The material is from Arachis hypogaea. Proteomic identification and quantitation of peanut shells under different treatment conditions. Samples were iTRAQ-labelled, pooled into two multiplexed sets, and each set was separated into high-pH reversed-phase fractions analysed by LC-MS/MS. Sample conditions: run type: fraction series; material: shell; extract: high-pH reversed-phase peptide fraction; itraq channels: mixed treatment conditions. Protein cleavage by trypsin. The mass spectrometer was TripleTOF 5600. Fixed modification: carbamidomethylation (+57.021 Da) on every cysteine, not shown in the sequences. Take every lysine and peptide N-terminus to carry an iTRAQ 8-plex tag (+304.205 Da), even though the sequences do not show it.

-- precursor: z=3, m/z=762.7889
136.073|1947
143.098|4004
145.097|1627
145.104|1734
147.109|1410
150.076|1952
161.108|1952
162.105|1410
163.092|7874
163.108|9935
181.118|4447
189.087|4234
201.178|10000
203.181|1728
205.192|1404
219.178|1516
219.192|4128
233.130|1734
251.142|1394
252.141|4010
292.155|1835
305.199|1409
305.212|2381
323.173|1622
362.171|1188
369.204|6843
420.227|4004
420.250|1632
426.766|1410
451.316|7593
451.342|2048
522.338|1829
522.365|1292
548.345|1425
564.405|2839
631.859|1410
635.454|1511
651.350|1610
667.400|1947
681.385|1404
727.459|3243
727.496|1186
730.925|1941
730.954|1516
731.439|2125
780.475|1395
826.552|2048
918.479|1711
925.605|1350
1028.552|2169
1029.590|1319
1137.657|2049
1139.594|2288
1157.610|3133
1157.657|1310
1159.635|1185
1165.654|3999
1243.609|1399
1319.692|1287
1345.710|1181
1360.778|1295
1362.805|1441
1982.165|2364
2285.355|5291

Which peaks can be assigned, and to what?
451.32 -> y1 +K | 564.41 -> y2 +L | 727.46 -> y3 +Y | 925.61 -> y5 +VV | 426.77 -> b2++ +DK | 1165.65 -> b5 +PSE | 631.86 -> b6++ +P | 681.39 -> b7++ +V | 730.93 -> b8++ +V | 780.48 -> b9++ +V | 1137.66 -> a5 | 136.07 -> Imm-Y | 305.21 -> cleaved tag

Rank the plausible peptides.
  DKPSEPVVVYLK - 99%